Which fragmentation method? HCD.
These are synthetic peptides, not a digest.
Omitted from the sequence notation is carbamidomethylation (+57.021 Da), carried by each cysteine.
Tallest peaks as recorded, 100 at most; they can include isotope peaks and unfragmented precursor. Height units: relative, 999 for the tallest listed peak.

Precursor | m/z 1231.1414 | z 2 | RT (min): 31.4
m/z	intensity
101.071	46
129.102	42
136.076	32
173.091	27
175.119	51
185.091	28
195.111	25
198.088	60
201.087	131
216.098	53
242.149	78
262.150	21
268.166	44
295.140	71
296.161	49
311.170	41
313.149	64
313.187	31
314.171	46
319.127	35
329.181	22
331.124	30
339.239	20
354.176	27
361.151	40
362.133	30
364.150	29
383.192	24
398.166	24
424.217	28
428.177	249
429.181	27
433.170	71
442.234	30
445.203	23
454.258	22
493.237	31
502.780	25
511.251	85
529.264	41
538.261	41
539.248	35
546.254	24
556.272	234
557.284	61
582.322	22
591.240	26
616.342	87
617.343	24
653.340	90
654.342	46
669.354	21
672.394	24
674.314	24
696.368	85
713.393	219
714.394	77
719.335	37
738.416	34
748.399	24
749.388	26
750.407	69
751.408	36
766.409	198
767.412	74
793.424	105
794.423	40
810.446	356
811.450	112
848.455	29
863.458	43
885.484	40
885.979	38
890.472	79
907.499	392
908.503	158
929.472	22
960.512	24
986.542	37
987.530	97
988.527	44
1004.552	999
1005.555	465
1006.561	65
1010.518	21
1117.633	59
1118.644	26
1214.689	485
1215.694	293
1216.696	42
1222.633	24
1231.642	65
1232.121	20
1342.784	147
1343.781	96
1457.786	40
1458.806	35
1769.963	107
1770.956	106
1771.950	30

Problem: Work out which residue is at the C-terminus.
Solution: R (arginine).

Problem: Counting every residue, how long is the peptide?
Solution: It has 23 residues.

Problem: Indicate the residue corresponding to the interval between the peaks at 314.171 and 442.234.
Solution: A residue mass of 128.059, that of glutamine (Q), matches the observed gap of 128.063.

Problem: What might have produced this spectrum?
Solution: EAIQSYPSQDKPLPPPPPGSLSR
Confidence in the match: 0.99

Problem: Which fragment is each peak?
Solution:
Q immonium 101.071
Y immonium 136.076
a2 173.091
y1 175.119
internal PS 185.091
internal PP 195.111
internal QS-H2O 198.088
b2 201.087
internal QS 216.098
internal IQ 242.149
y2 262.150
internal PSQ-H2O 295.140
b3-H2O 296.161
internal IQS-H2O 311.170
internal PSQ 313.149
internal AIQ 313.187
b3 314.171
internal IQS 329.181
internal SQD 331.124
internal KPL 339.239
b4-H2O 424.217
internal PSQD 428.177
internal PSQD iso1 429.181
b4 442.234
b5-H2O 511.251
b5 529.264
internal PSQDK 556.272
y6 616.342
y6 iso1 617.343
b6-H2O 674.314
y7-NH3 696.368
y7 713.393
y7 iso1 714.394
y8 810.446
y8 iso1 811.450
y17²⁺ 885.484
y17²⁺ iso1 885.979
y9-NH3 890.472
y9 907.499
y9 iso1 908.503
y10-H2O 986.542
y10-NH3 987.530
y10-NH3 iso1 988.527
y10 1004.552
y10 iso1 1005.555
y10 iso2 1006.561
y11 1117.633
y11 iso1 1118.644
y12 1214.689
y12 iso1 1215.694
y12 iso2 1216.696
precursor-NH3²⁺ 1222.633
y13 1342.784
y13 iso1 1343.781
y17 1769.963
y17 iso1 1770.956
y17 iso2 1771.950